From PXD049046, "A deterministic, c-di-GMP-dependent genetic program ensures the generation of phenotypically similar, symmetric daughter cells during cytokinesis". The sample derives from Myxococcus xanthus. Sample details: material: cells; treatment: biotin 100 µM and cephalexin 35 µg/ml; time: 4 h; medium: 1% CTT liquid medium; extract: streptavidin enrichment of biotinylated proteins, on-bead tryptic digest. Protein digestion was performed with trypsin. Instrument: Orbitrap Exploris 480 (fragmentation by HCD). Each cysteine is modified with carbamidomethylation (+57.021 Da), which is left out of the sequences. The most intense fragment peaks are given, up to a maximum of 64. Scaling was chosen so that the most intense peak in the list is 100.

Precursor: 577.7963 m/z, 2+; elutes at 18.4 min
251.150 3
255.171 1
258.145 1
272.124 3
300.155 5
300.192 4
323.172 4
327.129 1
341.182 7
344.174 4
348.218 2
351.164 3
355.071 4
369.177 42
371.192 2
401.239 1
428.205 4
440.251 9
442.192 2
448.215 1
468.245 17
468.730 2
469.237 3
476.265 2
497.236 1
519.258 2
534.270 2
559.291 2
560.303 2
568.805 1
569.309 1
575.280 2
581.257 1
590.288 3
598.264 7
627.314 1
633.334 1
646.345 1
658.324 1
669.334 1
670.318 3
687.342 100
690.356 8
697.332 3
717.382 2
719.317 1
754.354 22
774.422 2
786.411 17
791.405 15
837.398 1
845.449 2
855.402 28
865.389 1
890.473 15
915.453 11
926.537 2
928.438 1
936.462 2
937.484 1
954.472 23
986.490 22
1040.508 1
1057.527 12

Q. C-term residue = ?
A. R, arginine.

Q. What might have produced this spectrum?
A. TVVTGVEM(ox)FR
Reliability: near certain, 99%

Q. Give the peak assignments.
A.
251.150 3 n/a
255.171 1 n/a
258.145 1 internal VTG
272.124 3 n/a
300.155 5 n/a
300.192 4 b3
323.172 4 n/a
327.129 1 n/a
341.182 7 n/a
344.174 4 n/a
348.218 2 n/a
351.164 3 n/a
355.071 4 n/a
369.177 42 n/a
371.192 2 n/a
401.239 1 b4
428.205 4 y7++
440.251 9 b5-H2O
442.192 2 n/a
448.215 1 n/a
468.245 17 n/a
468.730 2 y8-H2O++
469.237 3 n/a
476.265 2 n/a
497.236 1 n/a
519.258 2 n/a
534.270 2 y4-CH4SO
559.291 2 n/a
560.303 2 n/a
568.805 1 n/a
569.309 1 n/a
575.280 2 n/a
581.257 1 n/a
590.288 3 n/a
598.264 7 y4
627.314 1 n/a
633.334 1 y5-CH4SO
646.345 1 n/a
658.324 1 n/a
669.334 1 n/a
670.318 3 n/a
687.342 100 n/a
690.356 8 y6-CH4SO
697.332 3 y5
717.382 2 n/a
719.317 1 n/a
754.354 22 y6
774.422 2 n/a
786.411 17 n/a
791.405 15 y7-CH4SO
837.398 1 y7-H2O
845.449 2 n/a
855.402 28 y7
865.389 1 n/a
890.473 15 y8-CH4SO
915.453 11 n/a
926.537 2 n/a
928.438 1 n/a
936.462 2 y8-H2O
937.484 1 n/a
954.472 23 y8
986.490 22 n/a
1040.508 1 n/a
1057.527 12 n/a

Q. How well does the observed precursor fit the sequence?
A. Since the calculated m/z is 577.7973, the error works out to -1.8 ppm.

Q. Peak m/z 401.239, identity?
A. You are looking at b4 at m/z 401.239, which corresponds to the first 4 residues (TVVT), charge 1+.

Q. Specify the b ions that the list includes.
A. b3 and b4.